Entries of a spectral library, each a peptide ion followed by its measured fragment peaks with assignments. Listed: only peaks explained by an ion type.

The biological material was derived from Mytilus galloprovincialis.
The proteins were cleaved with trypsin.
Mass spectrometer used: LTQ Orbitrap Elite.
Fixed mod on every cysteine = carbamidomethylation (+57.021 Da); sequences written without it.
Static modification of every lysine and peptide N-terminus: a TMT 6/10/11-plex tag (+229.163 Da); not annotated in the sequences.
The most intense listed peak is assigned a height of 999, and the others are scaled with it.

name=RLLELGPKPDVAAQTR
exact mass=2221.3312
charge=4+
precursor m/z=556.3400
    101.070 : 61 "imm(Q)"
    102.055 : 75 "imm(E)"
    158.092 : 65 "y(1)-17"
    175.119 : 212 "y(1)"
    213.086 : 125 "internal-PD"
    230.170 : 506 "intact tag"
    259.139 : 72 "y(2)-17"
    475.263 : 181 "y(4)"
    482.327 : 138 "b(2)-17"
    512.340 : 61 "internal-GPK"
    546.296 : 144 "y(5)"
    595.410 : 176 "b(3)-17"
    645.366 : 547 "y(6)"
    724.458 : 282 "b(4)-17"
    741.481 : 221 "b(4)"
    760.396 : 224 "y(7)"
    857.446 : 999 "y(8)"
    894.556 : 81 "b(6)-17"
    911.584 : 83 "b(6)"
    1008.636 : 89 "b(7)"
$$$$
Reliability: 98%